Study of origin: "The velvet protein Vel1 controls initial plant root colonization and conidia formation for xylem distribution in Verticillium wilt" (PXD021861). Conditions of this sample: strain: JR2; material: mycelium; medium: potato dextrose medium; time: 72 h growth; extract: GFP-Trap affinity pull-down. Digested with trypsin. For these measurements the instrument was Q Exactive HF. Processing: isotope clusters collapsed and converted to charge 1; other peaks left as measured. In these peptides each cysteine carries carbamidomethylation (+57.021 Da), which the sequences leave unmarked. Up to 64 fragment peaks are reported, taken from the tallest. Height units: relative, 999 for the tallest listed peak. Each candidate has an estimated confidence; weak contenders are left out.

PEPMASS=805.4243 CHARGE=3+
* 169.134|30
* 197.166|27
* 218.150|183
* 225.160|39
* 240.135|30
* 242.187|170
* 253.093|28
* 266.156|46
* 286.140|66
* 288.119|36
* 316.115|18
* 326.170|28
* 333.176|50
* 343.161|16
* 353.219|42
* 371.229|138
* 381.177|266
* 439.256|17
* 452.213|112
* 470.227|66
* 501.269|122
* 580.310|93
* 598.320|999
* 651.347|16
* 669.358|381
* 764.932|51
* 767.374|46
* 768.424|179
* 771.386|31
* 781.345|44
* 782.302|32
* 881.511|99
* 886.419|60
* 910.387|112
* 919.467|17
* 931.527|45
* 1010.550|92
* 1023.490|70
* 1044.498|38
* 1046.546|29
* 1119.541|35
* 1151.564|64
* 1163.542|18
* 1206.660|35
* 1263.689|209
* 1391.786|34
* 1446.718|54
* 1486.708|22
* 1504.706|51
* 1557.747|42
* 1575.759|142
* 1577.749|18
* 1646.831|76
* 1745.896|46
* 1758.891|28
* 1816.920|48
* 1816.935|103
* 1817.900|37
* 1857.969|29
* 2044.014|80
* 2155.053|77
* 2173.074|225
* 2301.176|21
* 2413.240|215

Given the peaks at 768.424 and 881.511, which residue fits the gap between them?
The gap is 113.087, which matches leucine or isoleucine (L/I), residue mass 113.084.

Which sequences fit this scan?
LKEGEVDDHKGPVELVAPPADAK (99%)

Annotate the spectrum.
y_2 218.150 | b_2-NH3 225.160 | b_2 242.187 | internal DH 253.093 | internal GEV 286.140 | internal EGE 316.115 | y_7-H2O++ 326.170 | y_3 333.176 | b_3-H2O 353.219 | b_3 371.229 | internal PPAD 381.177 | internal PVEL 439.256 | internal PPADA 452.213 | y_5 501.269 | y_6-H2O 580.310 | y_6 598.320 | y_7-H2O 651.347 | y_7 669.358 | y_15++ 764.932 | b_14++ 767.374 | y_8 768.424 | b_7 771.386 | y_9 881.511 | b_8 886.419 | y_10 1010.550 | b_9 1023.490 | b_10 1151.564 | y_12 1206.660 | y_13 1263.689 | y_14 1391.786 | b_15 1646.831 | b_16 1745.896 | y_17 1758.891 | b_17 1816.935 | y_18 1857.969 | y_20 2044.014 | y_21-H2O 2155.053 | y_21 2173.074 | y_22 2301.176